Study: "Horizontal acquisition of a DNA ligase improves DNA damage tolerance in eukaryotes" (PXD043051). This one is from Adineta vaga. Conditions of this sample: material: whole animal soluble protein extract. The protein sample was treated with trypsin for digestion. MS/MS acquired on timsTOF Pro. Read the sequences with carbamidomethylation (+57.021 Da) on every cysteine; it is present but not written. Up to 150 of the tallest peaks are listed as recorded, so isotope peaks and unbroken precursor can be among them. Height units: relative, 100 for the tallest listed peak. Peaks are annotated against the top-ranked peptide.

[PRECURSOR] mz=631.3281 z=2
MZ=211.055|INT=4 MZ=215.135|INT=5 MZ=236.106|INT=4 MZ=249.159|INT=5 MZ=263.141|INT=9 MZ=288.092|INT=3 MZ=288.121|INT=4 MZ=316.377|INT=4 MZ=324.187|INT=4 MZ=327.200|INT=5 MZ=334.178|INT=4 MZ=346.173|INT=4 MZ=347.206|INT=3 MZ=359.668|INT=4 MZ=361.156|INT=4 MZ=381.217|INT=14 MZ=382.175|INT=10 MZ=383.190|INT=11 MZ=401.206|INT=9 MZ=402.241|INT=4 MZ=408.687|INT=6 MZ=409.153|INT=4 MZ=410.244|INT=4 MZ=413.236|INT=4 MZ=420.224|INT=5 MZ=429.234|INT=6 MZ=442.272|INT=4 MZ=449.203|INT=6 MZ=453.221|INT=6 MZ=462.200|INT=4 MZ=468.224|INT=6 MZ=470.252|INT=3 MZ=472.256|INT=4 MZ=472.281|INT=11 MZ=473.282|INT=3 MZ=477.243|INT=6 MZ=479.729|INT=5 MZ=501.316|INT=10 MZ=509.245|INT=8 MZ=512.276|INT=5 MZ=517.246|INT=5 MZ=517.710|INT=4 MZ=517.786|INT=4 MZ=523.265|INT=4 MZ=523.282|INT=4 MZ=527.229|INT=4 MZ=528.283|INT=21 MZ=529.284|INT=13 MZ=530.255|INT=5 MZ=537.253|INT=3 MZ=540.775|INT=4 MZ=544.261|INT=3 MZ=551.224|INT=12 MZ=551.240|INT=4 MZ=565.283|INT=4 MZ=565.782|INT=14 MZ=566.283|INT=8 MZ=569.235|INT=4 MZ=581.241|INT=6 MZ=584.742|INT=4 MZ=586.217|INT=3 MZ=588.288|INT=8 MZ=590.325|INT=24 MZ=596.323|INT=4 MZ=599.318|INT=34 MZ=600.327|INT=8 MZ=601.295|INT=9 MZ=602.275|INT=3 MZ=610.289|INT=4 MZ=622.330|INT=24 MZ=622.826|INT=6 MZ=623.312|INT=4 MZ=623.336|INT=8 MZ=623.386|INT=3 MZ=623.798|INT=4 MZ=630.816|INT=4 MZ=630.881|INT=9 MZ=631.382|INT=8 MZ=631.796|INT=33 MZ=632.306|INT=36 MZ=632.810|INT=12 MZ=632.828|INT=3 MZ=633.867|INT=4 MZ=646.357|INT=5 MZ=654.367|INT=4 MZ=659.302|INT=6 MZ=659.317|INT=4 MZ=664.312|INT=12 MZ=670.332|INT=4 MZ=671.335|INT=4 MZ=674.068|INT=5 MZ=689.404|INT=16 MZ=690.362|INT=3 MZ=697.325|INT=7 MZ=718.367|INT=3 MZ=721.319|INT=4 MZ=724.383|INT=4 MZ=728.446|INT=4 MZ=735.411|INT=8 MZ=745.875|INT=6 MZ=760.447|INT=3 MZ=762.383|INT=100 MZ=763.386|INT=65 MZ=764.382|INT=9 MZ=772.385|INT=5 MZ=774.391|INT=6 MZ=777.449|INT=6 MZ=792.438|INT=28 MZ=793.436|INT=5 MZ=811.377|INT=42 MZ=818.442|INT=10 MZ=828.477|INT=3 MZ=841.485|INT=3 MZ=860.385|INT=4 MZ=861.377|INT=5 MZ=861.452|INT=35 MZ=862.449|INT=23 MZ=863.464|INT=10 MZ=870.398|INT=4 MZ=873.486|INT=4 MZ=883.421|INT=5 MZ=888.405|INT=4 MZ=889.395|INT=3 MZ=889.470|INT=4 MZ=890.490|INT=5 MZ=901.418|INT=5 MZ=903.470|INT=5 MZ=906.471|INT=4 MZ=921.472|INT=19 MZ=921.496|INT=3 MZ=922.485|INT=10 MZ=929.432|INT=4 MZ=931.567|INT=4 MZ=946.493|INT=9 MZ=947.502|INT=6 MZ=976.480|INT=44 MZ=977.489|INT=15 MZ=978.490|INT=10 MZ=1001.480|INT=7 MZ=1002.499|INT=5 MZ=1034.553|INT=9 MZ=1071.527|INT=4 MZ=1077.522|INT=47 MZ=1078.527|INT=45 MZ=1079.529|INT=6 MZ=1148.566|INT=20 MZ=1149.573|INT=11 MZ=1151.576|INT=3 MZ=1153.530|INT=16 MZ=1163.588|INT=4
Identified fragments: 288.121 is int(ATD), 334.178 is int(VYA), 381.217 is y3, 382.175 is int(YAF), 383.190 is b4-H2O, 401.206 is b4, 449.203 is int(DVYA), 528.283 is y4, 529.284 is y4 13C, 565.782 is y10-H2O++, 566.283 is y10-H2O++ 13C, 599.318 is y5, 600.327 is y5 13C, 762.383 is y6, 763.386 is y6 13C, 861.452 is y7, 862.449 is y7 13C, 976.480 is y8, 977.489 is y8 13C, 978.490 is y8 13C2, 1077.522 is y9, 1078.527 is y9 13C, 1079.529 is y9 13C2, 1148.566 is y10, 1149.573 is y10 13C
Sequence: LATDVYAFYAK 99%
Modifications: none | Calculated monoisotopic mass: 1260.6390 Da | Mass error: +2.1 ppm | Matched intensity: 41% | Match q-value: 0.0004 | Order not shown by the fragments: Y9-K11